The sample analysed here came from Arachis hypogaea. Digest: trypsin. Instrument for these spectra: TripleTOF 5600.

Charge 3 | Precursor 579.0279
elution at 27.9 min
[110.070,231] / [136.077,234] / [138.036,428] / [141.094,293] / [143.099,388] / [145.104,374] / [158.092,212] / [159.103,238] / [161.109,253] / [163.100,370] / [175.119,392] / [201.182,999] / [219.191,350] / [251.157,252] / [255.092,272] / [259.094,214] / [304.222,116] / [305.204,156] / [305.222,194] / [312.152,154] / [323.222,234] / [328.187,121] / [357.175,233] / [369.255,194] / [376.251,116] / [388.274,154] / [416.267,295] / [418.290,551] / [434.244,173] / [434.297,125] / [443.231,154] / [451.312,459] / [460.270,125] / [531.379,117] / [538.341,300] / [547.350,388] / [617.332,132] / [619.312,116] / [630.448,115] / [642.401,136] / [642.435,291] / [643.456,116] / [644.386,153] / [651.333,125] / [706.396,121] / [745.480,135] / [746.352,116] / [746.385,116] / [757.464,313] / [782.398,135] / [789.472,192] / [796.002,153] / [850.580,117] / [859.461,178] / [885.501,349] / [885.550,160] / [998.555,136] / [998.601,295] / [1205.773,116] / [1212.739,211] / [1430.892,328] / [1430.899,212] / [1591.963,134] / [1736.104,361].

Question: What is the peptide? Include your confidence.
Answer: [+304.2054]-K[+304.2054]LQDLIAVAR (prob. 0.99)

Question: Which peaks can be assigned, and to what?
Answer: y1-NH3 at 158.092, y1 at 175.119, y3-NH3 at 328.187, internal LQD at 357.175, b1(2+) at 369.255, y4 at 416.267, y8-H2O(2+) at 434.244, b4-H2O(2+) at 538.341, b4(2+) at 547.350, y6 at 642.435, b8(2+) at 745.480, y7 at 757.464, b2 at 850.580, y8 at 885.501, y9 at 998.601

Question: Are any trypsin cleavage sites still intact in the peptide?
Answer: n = 1; after K1.